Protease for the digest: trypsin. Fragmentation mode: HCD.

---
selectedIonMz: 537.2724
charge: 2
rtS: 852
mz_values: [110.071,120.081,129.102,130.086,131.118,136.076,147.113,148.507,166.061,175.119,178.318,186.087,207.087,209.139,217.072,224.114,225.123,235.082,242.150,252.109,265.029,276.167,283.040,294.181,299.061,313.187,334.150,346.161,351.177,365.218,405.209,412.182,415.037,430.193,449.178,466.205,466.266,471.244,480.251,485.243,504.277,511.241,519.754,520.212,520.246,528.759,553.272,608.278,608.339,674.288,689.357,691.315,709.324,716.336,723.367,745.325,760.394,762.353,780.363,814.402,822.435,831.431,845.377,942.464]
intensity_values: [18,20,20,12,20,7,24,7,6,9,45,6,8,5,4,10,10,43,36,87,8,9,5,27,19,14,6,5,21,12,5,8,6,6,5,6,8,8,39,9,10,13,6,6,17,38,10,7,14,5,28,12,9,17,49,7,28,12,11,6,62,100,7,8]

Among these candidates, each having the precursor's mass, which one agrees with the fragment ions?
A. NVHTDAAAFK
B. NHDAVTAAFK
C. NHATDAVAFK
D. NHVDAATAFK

Final answer: D, NHVDAATAFK. Looking at matched b and y ions, we get 8 for A, 8 for B, 8 for C and 14 for D.

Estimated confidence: 99%
Peaks accounted for:
mz,ion
110.071,imm H
120.081,imm F
129.102,y1-H2O
130.086,y1-NH3
147.113,y1
224.114,a2
235.082,b2-NH3
252.109,b2
294.181,y2
334.150,b3-NH3
346.161,b7-H2O(2+)
351.177,b3
365.218,y3
449.178,b4-NH3
466.205,b4
466.266,y4
471.244,y9-H2O(2+)
480.251,y9(2+)
520.212,b5-NH3
528.759,precursor-NH3(2+)
608.278,b6
608.339,y6
691.315,b7-H2O
709.324,b7
723.367,y7
762.353,b8-H2O
780.363,b8
822.435,y8
942.464,y9-NH3